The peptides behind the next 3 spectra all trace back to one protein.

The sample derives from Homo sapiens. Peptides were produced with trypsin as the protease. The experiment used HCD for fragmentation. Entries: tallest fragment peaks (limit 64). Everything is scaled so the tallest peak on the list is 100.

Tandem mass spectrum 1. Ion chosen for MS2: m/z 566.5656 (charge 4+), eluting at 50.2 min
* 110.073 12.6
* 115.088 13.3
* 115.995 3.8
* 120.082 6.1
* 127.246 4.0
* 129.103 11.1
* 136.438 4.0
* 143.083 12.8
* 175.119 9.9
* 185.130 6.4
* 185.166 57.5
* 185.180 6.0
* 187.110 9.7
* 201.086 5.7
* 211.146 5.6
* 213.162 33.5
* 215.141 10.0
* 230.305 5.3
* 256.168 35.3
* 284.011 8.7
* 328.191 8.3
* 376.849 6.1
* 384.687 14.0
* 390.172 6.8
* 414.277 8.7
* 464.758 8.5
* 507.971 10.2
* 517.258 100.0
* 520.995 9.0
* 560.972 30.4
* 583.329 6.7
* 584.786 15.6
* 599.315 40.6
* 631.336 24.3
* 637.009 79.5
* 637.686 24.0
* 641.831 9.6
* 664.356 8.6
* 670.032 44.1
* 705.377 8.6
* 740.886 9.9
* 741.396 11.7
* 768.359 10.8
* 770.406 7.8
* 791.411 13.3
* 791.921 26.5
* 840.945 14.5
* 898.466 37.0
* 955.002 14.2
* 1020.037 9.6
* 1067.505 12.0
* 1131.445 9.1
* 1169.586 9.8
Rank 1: AALVIDVTAKLTAIDNHPMNR
Posterior probability: 99%
Peak assignments:
* 110.073 12.6 "imm. H"
* 115.088 13.3 "a(2)"
* 115.995 3.8 "?"
* 120.082 6.1 "?"
* 127.246 4.0 "?"
* 129.103 11.1 "?"
* 136.438 4.0 "?"
* 143.083 12.8 "b(2)"
* 175.119 9.9 "y(1)"
* 185.130 6.4 "internal AL"
* 185.166 57.5 "internal LV-CO"
* 185.180 6.0 "?"
* 187.110 9.7 "?"
* 201.086 5.7 "?"
* 211.146 5.6 "?"
* 213.162 33.5 "internal LV"
* 215.141 10.0 "internal LT"
* 230.305 5.3 "?"
* 256.168 35.3 "b(3)"
* 284.011 8.7 "?"
* 328.191 8.3 "internal VID"
* 376.849 6.1 "?"
* 384.687 14.0 "y(6)^2+"
* 390.172 6.8 "?"
* 414.277 8.7 "internal TAKL"
* 464.758 8.5 "?"
* 507.971 10.2 "?"
* 517.258 100.0 "y(4)"
* 520.995 9.0 "?"
* 560.972 30.4 "y(15)^3+"
* 583.329 6.7 "?"
* 584.786 15.6 "y(10)^2+"
* 599.315 40.6 "y(16)^3+"
* 631.336 24.3 "?"
* 637.009 79.5 "y(17)^3+"
* 637.686 24.0 "?"
* 641.831 9.6 "?"
* 664.356 8.6 "?"
* 670.032 44.1 "y(18)^3+"
* 705.377 8.6 "y(12)^2+"
* 740.886 9.9 "y(13)^2+"
* 741.396 11.7 "?"
* 768.359 10.8 "y(6)"
* 770.406 7.8 "?"
* 791.411 13.3 "y(14)^2+"
* 791.921 26.5 "?"
* 840.945 14.5 "y(15)^2+"
* 898.466 37.0 "y(16)^2+"
* 955.002 14.2 "y(17)^2+"
* 1020.037 9.6 "?"
* 1067.505 12.0 "y(9)"
* 1131.445 9.1 "?"
* 1169.586 9.8 "?"

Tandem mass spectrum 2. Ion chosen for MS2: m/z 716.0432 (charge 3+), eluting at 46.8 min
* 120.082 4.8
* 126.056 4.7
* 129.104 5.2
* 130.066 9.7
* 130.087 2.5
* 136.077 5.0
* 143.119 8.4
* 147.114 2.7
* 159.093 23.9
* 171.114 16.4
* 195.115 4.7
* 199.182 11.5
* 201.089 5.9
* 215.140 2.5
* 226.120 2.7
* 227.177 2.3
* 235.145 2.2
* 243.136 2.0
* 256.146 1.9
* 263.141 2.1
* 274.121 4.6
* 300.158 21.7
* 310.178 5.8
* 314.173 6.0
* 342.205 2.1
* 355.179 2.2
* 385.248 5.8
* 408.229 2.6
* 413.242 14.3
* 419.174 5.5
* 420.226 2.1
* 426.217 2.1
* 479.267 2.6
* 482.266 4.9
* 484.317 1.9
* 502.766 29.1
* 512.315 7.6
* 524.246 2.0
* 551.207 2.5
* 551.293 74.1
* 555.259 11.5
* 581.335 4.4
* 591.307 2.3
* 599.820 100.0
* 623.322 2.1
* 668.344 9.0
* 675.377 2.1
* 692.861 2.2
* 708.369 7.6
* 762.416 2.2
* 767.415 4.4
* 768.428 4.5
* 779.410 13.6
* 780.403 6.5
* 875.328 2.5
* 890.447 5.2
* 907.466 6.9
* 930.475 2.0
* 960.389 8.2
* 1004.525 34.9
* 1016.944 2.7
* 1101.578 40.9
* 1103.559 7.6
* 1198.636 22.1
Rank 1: VAEIVYSWPPPQATQAGGFK
Posterior probability: 99%
Peak assignments:
* 120.082 4.8 "imm. F"
* 126.056 4.7 "?"
* 129.104 5.2 "y(1)-H2O"
* 130.066 9.7 "?"
* 130.087 2.5 "y(1)-NH3"
* 136.077 5.0 "imm. Y"
* 143.119 8.4 "a(2)"
* 147.114 2.7 "y(1)"
* 159.093 23.9 "imm. W"
* 171.114 16.4 "b(2)"
* 195.115 4.7 "internal PP"
* 199.182 11.5 "?"
* 201.089 5.9 "internal AE"
* 215.140 2.5 "internal EI-CO"
* 226.120 2.7 "internal PQ"
* 227.177 2.3 "?"
* 235.145 2.2 "internal VY-CO"
* 243.136 2.0 "internal EI"
* 256.146 1.9 "?"
* 263.141 2.1 "internal VY"
* 274.121 4.6 "internal SW"
* 300.158 21.7 "b(3)"
* 310.178 5.8 "?"
* 314.173 6.0 "internal AEI"
* 342.205 2.1 "internal EIV"
* 355.179 2.2 "?"
* 385.248 5.8 "a(4)"
* 408.229 2.6 "y(4)"
* 413.242 14.3 "b(4)"
* 419.174 5.5 "?"
* 420.226 2.1 "internal PPPQ"
* 426.217 2.1 "?"
* 479.267 2.6 "y(5)"
* 482.266 4.9 "?"
* 484.317 1.9 "a(5)"
* 502.766 29.1 "y(10)^2+"
* 512.315 7.6 "b(5)"
* 524.246 2.0 "?"
* 551.207 2.5 "?"
* 551.293 74.1 "y(11)^2+"
* 555.259 11.5 "?"
* 581.335 4.4 "?"
* 591.307 2.3 "y(12)-NH3^2+"
* 599.820 100.0 "y(12)^2+"
* 623.322 2.1 "internal PPQATQ"
* 668.344 9.0 "?"
* 675.377 2.1 "b(6)"
* 692.861 2.2 "y(13)^2+"
* 708.369 7.6 "y(7)"
* 762.416 2.2 "b(7)"
* 767.415 4.4 "?"
* 768.428 4.5 "?"
* 779.410 13.6 "y(8)"
* 780.403 6.5 "?"
* 875.328 2.5 "?"
* 890.447 5.2 "y(9)-NH3"
* 907.466 6.9 "y(9)"
* 930.475 2.0 "b(8)-H2O"
* 960.389 8.2 "?"
* 1004.525 34.9 "y(10)"
* 1016.944 2.7 "?"
* 1101.578 40.9 "y(11)"
* 1103.559 7.6 "?"
* 1198.636 22.1 "y(12)"

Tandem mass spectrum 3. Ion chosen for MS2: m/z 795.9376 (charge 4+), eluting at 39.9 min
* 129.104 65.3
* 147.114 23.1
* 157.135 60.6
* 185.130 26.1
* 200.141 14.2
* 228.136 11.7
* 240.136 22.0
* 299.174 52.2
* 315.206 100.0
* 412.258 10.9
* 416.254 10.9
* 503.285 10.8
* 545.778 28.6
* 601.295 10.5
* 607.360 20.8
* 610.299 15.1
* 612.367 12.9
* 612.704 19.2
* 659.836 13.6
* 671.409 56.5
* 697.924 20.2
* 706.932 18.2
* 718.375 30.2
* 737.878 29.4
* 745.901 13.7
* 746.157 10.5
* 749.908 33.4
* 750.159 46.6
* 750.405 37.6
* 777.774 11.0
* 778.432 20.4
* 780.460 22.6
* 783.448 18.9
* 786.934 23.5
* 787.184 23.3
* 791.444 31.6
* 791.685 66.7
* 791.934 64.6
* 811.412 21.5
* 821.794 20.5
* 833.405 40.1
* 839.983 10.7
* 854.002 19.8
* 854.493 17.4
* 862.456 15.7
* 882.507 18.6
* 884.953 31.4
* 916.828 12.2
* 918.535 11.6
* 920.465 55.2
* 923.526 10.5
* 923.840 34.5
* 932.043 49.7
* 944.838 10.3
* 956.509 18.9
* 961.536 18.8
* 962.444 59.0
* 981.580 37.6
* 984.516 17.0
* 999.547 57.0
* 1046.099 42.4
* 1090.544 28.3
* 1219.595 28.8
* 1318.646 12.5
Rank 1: AINLGKKKSSWKAFFGVVEKEDSQSTPAK
Posterior probability: 99%
Peak assignments:
* 129.104 65.3 "y(1)-H2O"
* 147.114 23.1 "y(1)"
* 157.135 60.6 "a(2)"
* 185.130 26.1 "b(2)"
* 200.141 14.2 "y(2)-H2O"
* 228.136 11.7 "internal IN"
* 240.136 22.0 "?"
* 299.174 52.2 "b(3)"
* 315.206 100.0 "y(3)"
* 412.258 10.9 "b(4)"
* 416.254 10.9 "y(4)"
* 503.285 10.8 "y(5)"
* 545.778 28.6 "y(10)^2+"
* 601.295 10.5 "y(11)-H2O^2+"
* 607.360 20.8 "b(11)^2+"
* 610.299 15.1 "y(11)^2+"
* 612.367 12.9 "?"
* 612.704 19.2 "?"
* 659.836 13.6 "y(12)^2+"
* 671.409 56.5 "b(12)^2+"
* 697.924 20.2 "b(13)-H2O^2+"
* 706.932 18.2 "b(13)^2+"
* 718.375 30.2 "y(7)"
* 737.878 29.4 "y(14)^2+"
* 745.901 13.7 "?"
* 746.157 10.5 "?"
* 749.908 33.4 "y(27)^4+"
* 750.159 46.6 "y(27)^4+ iso1"
* 750.405 37.6 "y(27)^4+ iso2"
* 777.774 11.0 "?"
* 778.432 20.4 "?"
* 780.460 22.6 "b(14)^2+"
* 783.448 18.9 "b(21)^3+"
* 786.934 23.5 "?"
* 787.184 23.3 "?"
* 791.444 31.6 "precursor-H2O^4+"
* 791.685 66.7 "precursor-NH3^4+"
* 791.934 64.6 "precursor-NH3^4+ iso1"
* 811.412 21.5 "y(15)^2+"
* 821.794 20.5 "b(22)^3+"
* 833.405 40.1 "y(8)"
* 839.983 10.7 "?"
* 854.002 19.8 "b(15)^2+"
* 854.493 17.4 "?"
* 862.456 15.7 "?"
* 882.507 18.6 "b(16)^2+"
* 884.953 31.4 "y(16)^2+"
* 916.828 12.2 "?"
* 918.535 11.6 "?"
* 920.465 55.2 "y(17)^2+"
* 923.526 10.5 "b(17)-NH3^2+"
* 923.840 34.5 "y(25)^3+"
* 932.043 49.7 "b(17)^2+"
* 944.838 10.3 "?"
* 956.509 18.9 "?"
* 961.536 18.8 "y(26)^3+"
* 962.444 59.0 "y(9)"
* 981.580 37.6 "b(18)^2+"
* 984.516 17.0 "y(18)^2+"
* 999.547 57.0 "y(27)^3+"
* 1046.099 42.4 "b(19)^2+"
* 1090.544 28.3 "y(10)"
* 1219.595 28.8 "y(11)"
* 1318.646 12.5 "y(12)"

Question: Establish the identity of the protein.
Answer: Apoptosis facilitator Bcl-2-like protein 14 (BCL2L14, Q9BZR8).

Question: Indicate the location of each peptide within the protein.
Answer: AINLGKKKSSWKAFFGVVEKEDSQSTPAK (83-111), VAEIVYSWPPPQATQAGGFK (157-176), AALVIDVTAKLTAIDNHPMNR (272-292).

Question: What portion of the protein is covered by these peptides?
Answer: The sequence coverage is 70 of 327 residues, equal to 21%.